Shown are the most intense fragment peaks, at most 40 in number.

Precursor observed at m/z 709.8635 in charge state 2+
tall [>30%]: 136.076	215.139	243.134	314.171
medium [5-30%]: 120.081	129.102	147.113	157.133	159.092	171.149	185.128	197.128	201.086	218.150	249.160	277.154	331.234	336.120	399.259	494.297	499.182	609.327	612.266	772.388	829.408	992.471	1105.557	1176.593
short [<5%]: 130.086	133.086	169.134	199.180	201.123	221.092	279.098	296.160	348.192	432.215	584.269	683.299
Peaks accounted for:
147.113 → y1
218.150 → y2
331.234 → y3
494.297 → y4
609.327 → y5
772.388 → y6
829.408 → y7
992.471 → y8
1105.557 → y9
1176.593 → y10
243.134 → b2
314.171 → b3
129.102 → y1-H2O
130.086 → y1-NH3
201.123 → y2-NH3
296.160 → b3-H2O
215.139 → a2
157.133 → AL-CO internal
185.128 → AL internal
201.086 → EA internal
221.092 → YG internal
249.160 → LY-CO internal
277.154 → LY internal
279.098 → YD internal
336.120 → GYD internal
348.192 → ALY internal
499.182 → YGYD internal
136.076 → imm. Y
Top candidate: LEALYGYDYLAK
Estimated probability: 0.99
Could also be: nothing close
Elemental formula: C68H99N13O20; Calculated monoisotopic mass: 1417.7129 Da; Precursor mass error: -0.3 ppm; Explained intensity: 87%; Backbone bonds with an ion: 10 of 11; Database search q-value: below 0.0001; Protein match: Serine hydrolase BPHL (Bphl, Q8R164); Position in protein: 193-204; Protein's organism: Mus musculus; Peptide ends: one end was not made by the enzyme; Order not fixed by the main ion series: L1-E2

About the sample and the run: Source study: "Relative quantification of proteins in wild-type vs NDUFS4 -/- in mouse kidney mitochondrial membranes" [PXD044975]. The sample analysed here came from Mus musculus. The sample: material: kidney mitochondrial membranes; genotype: wild type; health: healthy; time: age 4-5 weeks. Digestion of the proteins employed trypsin. Fragmentation by HCD; spectra measured on Q Exactive HF.